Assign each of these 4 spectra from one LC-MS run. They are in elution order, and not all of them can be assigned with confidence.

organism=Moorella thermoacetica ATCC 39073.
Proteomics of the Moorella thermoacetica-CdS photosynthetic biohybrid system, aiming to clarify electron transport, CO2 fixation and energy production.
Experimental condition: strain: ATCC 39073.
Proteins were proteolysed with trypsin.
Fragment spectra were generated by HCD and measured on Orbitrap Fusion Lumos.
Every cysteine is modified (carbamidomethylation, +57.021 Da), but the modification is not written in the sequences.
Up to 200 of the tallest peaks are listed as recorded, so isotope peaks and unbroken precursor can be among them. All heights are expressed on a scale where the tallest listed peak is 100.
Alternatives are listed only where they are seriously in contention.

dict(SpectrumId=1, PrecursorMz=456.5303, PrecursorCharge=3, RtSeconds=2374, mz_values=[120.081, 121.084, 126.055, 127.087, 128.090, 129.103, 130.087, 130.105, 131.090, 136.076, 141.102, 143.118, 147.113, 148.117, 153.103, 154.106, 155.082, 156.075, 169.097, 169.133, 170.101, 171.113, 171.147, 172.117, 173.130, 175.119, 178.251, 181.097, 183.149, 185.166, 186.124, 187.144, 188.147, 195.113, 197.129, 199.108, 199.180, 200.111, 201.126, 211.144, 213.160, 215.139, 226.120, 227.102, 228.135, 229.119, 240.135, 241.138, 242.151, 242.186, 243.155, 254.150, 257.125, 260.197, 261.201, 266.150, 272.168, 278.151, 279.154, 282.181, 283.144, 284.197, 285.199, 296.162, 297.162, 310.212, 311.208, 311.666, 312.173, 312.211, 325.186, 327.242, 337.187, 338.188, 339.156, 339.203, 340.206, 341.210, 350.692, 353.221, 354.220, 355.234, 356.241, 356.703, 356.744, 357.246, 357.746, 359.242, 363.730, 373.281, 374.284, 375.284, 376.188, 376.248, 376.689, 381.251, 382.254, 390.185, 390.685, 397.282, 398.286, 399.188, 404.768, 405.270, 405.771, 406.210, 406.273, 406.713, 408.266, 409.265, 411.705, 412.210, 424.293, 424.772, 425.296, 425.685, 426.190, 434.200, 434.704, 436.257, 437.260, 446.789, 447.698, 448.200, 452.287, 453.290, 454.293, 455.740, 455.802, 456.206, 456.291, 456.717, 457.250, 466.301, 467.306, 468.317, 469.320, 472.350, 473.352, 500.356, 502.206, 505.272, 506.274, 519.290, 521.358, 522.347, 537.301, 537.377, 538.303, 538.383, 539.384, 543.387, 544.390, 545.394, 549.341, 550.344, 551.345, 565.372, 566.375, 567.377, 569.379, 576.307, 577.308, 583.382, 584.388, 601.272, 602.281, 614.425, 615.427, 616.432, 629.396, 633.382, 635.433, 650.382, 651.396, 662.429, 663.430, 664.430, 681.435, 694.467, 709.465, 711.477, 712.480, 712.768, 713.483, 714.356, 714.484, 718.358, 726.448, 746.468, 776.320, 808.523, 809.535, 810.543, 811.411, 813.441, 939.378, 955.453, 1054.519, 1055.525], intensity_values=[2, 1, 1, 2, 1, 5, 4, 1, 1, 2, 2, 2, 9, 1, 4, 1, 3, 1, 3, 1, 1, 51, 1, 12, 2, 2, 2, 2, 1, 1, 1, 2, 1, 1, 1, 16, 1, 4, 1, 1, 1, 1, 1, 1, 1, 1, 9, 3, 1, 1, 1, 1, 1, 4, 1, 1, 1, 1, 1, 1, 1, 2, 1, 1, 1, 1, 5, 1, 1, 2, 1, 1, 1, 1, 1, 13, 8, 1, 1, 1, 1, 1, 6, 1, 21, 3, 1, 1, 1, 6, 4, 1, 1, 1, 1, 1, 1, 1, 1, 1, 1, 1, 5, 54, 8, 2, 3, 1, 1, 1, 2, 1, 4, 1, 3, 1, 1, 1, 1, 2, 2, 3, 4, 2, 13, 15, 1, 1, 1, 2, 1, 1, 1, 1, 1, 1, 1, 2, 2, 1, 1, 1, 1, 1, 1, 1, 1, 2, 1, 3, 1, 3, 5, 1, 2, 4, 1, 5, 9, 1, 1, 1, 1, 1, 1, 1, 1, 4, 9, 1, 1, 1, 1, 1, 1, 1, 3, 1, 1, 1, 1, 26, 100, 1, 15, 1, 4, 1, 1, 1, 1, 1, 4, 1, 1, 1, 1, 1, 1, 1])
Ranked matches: no reliable match
Precursor neutral mass: 1366.569 Da
Seems to contain ions of: TPPAAVLLK/2 at m/z 455.29, with y1 147.113, b2 199.108, y2 260.197, b3 296.162, y3 373.281, y4 472.350, b6 537.301, y5 543.387, y6 614.425, y7 711.477

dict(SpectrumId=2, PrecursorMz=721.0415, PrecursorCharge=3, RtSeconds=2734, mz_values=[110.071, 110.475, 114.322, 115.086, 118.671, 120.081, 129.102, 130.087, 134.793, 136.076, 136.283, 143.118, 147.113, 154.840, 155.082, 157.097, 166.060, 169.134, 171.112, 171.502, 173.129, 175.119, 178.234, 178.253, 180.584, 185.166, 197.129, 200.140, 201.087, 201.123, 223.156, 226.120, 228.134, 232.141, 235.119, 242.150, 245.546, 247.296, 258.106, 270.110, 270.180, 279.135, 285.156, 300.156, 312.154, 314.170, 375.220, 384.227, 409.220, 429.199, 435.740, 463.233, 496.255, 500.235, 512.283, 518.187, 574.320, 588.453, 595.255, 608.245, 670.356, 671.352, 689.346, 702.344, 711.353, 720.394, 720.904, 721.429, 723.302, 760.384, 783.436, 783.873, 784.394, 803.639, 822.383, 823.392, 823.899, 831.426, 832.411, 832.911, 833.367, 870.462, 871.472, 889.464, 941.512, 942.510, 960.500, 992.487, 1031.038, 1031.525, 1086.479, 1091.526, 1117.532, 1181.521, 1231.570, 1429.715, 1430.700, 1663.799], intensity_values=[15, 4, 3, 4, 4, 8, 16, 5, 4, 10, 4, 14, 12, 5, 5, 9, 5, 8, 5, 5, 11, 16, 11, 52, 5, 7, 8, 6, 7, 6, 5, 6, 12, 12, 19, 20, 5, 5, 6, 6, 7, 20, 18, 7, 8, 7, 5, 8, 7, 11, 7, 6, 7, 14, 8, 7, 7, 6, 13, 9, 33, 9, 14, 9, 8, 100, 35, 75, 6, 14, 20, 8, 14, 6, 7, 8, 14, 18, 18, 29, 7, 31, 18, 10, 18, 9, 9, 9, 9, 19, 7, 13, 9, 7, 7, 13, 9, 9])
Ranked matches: {"VGINLPHSASDQASLGTHIDK via the M+1 peak": "strong"}
Bond coverage: 14 of 20 | Precursor neutral mass: 2160.103 Da (M+1 peak)
Annotation:
* 147.113 = y1
* 375.220 = y3
* 512.283 = y4
* 670.356 = y6
* 783.436 = y7
* 870.462 = y8
* 435.740 = y8++
* 941.512 = y9
* 1429.715 = y14
* 783.873 = y15++
* 1663.799 = y16
* 832.411 = y16++
* 1031.038 = y20++
* 157.097 = b2
* 270.180 = b3
* 384.227 = b4
* 689.346 = b14++
* 130.087 = y1-NH3
* 823.392 = y16-H2O++
* 823.899 = y16-NH3++
* 129.102 = a2
* 285.156 = GIN internal
* 409.220 = LGTH internal
* 110.071 = immonium H
* 832.911 = y16++ M+1
* 871.472 = y8 M+1
* 942.510 = y9 M+1

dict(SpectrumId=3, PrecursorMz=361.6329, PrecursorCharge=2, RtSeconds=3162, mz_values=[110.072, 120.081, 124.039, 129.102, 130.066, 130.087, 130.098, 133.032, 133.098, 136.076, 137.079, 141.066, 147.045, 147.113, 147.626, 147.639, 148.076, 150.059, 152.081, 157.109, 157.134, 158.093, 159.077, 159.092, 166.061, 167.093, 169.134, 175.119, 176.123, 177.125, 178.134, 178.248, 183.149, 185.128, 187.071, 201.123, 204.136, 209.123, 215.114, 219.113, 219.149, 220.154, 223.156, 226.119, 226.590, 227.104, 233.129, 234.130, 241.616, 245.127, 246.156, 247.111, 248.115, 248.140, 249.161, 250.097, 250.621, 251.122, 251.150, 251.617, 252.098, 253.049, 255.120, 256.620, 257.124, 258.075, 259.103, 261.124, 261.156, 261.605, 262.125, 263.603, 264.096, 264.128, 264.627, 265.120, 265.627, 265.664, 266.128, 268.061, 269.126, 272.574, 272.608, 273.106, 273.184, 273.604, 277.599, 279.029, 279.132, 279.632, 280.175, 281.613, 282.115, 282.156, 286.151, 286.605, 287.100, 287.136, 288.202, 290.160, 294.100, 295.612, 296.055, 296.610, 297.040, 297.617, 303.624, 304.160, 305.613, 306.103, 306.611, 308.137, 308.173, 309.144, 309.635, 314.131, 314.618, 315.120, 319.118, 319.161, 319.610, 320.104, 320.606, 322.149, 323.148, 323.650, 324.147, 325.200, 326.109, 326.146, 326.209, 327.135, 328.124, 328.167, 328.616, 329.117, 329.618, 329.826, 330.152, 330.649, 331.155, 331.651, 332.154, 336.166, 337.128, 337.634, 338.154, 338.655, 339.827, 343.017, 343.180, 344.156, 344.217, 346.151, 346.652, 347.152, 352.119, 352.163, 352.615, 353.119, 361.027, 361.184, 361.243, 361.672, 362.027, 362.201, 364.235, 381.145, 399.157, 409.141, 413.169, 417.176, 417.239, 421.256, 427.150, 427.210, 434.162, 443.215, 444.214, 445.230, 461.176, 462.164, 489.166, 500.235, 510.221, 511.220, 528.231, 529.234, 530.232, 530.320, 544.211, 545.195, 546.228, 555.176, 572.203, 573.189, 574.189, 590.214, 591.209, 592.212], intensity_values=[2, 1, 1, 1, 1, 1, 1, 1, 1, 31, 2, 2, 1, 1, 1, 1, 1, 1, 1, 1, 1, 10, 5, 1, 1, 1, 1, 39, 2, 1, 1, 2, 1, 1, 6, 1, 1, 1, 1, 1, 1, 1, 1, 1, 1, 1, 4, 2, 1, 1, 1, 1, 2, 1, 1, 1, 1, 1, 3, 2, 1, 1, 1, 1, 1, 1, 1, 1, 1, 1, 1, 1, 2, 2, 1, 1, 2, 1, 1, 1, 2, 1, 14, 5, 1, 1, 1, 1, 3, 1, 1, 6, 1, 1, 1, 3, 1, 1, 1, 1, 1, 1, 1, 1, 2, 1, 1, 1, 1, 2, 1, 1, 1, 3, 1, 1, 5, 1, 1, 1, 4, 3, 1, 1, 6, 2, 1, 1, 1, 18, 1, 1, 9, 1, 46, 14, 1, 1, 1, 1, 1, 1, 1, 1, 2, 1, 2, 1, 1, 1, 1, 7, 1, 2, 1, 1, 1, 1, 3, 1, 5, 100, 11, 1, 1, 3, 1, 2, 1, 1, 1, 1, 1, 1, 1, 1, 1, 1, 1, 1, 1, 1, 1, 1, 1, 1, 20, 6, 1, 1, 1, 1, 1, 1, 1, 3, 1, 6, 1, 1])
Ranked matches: no reliable match
Precursor neutral mass: 721.251 Da

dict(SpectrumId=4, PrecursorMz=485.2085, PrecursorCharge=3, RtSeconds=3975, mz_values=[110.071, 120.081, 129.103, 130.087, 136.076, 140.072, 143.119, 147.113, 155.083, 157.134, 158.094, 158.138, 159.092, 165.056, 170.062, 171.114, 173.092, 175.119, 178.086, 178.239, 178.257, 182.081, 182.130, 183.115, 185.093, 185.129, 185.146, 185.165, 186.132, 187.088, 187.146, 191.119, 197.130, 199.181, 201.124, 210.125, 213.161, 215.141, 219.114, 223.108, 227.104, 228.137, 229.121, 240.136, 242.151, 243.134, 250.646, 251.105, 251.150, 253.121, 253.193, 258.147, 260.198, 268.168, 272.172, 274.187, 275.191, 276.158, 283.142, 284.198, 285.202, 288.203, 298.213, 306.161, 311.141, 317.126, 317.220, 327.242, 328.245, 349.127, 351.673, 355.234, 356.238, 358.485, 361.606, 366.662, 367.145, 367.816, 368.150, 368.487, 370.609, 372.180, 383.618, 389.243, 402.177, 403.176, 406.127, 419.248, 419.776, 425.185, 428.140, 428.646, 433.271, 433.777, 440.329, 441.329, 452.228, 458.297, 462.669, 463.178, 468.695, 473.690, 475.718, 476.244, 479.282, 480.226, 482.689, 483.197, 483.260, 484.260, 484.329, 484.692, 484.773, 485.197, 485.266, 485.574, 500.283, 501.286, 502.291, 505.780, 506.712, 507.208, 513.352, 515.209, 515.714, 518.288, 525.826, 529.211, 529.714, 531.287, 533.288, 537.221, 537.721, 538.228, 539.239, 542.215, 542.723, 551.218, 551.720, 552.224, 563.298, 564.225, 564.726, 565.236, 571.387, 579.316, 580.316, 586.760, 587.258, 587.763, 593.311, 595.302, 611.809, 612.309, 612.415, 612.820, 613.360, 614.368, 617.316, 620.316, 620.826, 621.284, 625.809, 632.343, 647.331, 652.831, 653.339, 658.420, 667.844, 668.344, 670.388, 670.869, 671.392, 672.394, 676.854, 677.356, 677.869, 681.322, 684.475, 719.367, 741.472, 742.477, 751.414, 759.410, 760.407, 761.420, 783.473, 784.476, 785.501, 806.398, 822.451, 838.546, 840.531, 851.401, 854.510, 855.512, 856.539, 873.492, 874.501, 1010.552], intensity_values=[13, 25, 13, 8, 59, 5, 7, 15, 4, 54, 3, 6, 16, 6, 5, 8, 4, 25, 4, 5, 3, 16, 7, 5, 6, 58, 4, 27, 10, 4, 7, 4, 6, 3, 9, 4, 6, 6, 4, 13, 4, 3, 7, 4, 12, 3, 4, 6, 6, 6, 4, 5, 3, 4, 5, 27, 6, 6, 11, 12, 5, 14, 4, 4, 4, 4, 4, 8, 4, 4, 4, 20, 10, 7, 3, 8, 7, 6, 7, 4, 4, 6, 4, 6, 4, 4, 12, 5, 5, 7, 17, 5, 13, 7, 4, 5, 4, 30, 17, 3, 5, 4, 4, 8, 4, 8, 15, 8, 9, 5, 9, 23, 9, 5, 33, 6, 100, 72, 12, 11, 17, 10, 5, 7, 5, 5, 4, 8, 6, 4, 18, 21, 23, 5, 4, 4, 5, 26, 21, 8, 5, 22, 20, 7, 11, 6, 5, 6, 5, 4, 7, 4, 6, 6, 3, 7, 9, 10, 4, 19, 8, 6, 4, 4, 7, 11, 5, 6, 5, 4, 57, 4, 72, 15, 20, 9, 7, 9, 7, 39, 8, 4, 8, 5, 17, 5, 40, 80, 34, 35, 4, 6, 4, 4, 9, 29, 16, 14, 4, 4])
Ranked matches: no reliable match
Precursor neutral mass: 1452.604 Da
Seems to contain ions of: LALGIPEVR/2 at m/z 484.30, with y1 175.119, b2 185.129, y2 274.187, b3 298.213, b4 355.234, y4 500.283, y6 670.388, y7 783.473, y8 854.510